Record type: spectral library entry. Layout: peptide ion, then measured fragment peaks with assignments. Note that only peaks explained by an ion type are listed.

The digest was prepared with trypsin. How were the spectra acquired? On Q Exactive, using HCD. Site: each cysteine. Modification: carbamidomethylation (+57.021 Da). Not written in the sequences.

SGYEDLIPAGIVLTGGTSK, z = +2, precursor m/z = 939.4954
136.076 0.356 imm Y,
147.113 0.102 y1,
169.096 0.096 int(PA),
221.093 0.087 int(GY),
226.118 0.078 int(PAG),
245.076 0.070 int(ED),
308.126 0.136 b3,
339.204 0.132 int(IPAG),
437.167 0.093 b4,
438.269 0.200 y9^2,
449.236 0.072 y5,
534.185 0.173 b5-H2O,
550.285 0.181 y6,
551.359 0.102 int(PAGIVL),
552.197 0.084 b5,
647.267 0.141 b6-H2O,
663.374 0.130 y7,
665.281 0.169 b6,
1082.627 0.102 y12-H2O,
1100.636 1.000 y12
Conf.: almost certain, 99%

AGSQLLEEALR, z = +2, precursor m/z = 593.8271
84.045 0.158 imm E-H2O,
86.097 1.000 imm L/I,
101.071 0.293 a2,
112.087 0.037 imm R-NH3,
129.066 0.214 b2,
145.062 0.033 int(GS),
158.092 0.061 y1-NH3,
175.119 0.302 y1,
198.087 0.145 b3-H2O,
216.098 0.185 b3,
243.134 0.043 int(LE),
288.203 0.049 y2,
326.146 0.083 b4-H2O,
359.240 0.144 y3,
488.281 0.177 y4,
599.309 0.068 y5-H2O,
617.327 0.377 y5,
730.409 0.533 y6,
843.494 0.403 y7
Conf.: almost certain, 99%

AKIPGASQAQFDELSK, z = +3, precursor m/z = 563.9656
120.081 0.364 imm F,
129.102 1.000 y1-H2O,
130.086 0.154 y1-NH3,
147.113 0.175 y1,
198.088 0.036 int(GAS-H2O),
200.139 0.370 b2,
216.098 0.097 int(GAS),
216.134 0.071 y2-H2O,
226.118 0.199 int(PGA),
234.145 0.336 y2,
268.167 0.040 int(IPG),
295.213 0.138 b3-H2O,
313.151 0.059 int(PGAS),
313.191 0.042 b7^2,
313.223 0.211 b3,
347.229 0.148 y3,
358.163 0.051 int(DEL),
374.135 0.085 int(FDE-H2O),
377.217 0.047 b8^2,
392.145 0.173 int(FDE),
424.710 0.042 y7-H2O^2,
441.208 0.119 int(PGASQ),
458.262 0.052 y4-H2O,
467.299 0.047 b5,
476.271 0.109 y4,
505.227 0.040 int(FDEL),
512.243 0.062 int(PGASQA),
520.206 0.034 int(QFDE),
538.334 0.103 b6,
591.301 0.170 y5,
625.368 0.040 b7,
738.365 0.369 y6,
753.423 0.077 b8,
824.469 0.056 b9,
849.395 0.167 y7-NH3,
866.422 0.100 y7,
937.459 0.141 y8
Conf.: almost certain, 99%